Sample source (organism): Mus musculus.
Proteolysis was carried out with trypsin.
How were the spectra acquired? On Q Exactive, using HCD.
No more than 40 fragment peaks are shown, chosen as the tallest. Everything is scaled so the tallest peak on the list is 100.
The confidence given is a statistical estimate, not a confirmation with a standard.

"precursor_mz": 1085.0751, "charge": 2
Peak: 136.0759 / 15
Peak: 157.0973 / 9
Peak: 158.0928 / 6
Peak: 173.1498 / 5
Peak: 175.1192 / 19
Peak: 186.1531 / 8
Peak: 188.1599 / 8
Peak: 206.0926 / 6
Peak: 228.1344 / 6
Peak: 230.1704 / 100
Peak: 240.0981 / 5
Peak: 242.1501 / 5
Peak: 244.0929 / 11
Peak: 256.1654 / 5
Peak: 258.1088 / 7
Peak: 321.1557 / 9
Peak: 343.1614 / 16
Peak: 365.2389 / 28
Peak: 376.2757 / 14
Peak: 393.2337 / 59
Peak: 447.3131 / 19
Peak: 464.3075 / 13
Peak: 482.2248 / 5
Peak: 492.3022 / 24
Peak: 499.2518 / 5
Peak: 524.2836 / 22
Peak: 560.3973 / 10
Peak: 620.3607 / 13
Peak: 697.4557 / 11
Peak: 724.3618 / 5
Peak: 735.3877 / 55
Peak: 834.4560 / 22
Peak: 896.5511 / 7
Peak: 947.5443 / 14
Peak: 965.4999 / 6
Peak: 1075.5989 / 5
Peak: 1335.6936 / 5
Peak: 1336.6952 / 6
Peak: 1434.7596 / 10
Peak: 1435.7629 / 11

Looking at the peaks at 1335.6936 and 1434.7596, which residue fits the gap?
Observed 99.0660, residue mass 99.0684, matched to valine (V).

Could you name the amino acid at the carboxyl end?
The residue is arginine (R).

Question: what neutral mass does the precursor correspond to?
In daltons, 2168.136, from (m/z − 1.00728) × 2.

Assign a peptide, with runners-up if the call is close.
[TMT6plex]-YVQDVLQEQLAESVYR
ID confidence: confident, 99%

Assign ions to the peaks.
y_1+ (175.1192), y_4+ (524.2836), y_6+ (724.3618), y_8+ (965.4999), y_11+ (1335.6936), y_12+ (1434.7596), b_1+ (393.2337), b_2+ (492.3022), b_3+ (620.3607), b_4+ (735.3877), b_5+ (834.4560), b_6+ (947.5443), b_7+ (1075.5989), y_1-NH3+ (158.0928), y_2-NH3+ (321.1557), a_1+ (365.2389), a_2+ (464.3075), internal-VQ (228.1344), internal-QE-H2O (240.0981), internal-LQ (242.1501), internal-QD (244.0929), internal-QE (258.1088), internal-VQD (343.1614), internal-LQEQ (499.2518), imm. Y (136.0759), whole tag (230.1704), y_11+ isotope (1336.6952), y_12+ isotope (1435.7629)

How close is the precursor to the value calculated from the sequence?
A theoretical m/z of 1085.0731 puts the error at +1.8 ppm.

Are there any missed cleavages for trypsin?
None.

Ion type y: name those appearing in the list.
y1, y4, y6, y8, y11 and y12.